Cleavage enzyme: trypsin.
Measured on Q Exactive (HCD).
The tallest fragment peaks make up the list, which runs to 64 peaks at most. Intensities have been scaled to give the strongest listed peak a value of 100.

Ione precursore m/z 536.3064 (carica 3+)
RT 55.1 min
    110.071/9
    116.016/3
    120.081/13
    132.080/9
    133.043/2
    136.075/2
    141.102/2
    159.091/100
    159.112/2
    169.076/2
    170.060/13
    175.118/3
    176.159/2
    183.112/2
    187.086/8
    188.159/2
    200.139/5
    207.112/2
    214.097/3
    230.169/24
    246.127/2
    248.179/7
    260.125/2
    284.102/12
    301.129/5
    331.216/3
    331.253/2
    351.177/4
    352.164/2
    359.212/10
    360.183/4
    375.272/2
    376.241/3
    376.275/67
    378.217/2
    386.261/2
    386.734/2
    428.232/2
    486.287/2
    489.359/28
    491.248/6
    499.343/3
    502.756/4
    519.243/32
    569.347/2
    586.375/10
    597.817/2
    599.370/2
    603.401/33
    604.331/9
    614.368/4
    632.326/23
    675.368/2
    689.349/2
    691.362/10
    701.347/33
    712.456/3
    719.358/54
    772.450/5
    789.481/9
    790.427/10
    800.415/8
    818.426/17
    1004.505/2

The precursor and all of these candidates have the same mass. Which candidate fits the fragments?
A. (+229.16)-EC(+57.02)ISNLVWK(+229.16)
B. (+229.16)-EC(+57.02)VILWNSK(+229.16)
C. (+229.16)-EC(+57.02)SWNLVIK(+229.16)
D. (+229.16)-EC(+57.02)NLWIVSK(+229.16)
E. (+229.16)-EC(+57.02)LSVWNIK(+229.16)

Pick E, (+229.16)-EC(+57.02)LSVWNIK(+229.16).

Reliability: very high
Interpreted peaks: 133.043 = immonium C(cam), 159.091 = immonium W, 230.169 = intact tag, 301.129 = int WN, 331.216 = a1, 359.212 = b1, 376.275 = y1, 386.734 = y4-NH3++, 489.359 = y2, 491.248 = a2, 519.243 = b2, 586.375 = y3-NH3, 603.401 = y3, 604.331 = a3, 632.326 = b3, 691.362 = a4, 701.347 = b4-H2O, 719.358 = b4, 772.450 = y4-NH3, 789.481 = y4, 790.427 = a5, 800.415 = b5-H2O, 818.426 = b5, 1004.505 = b6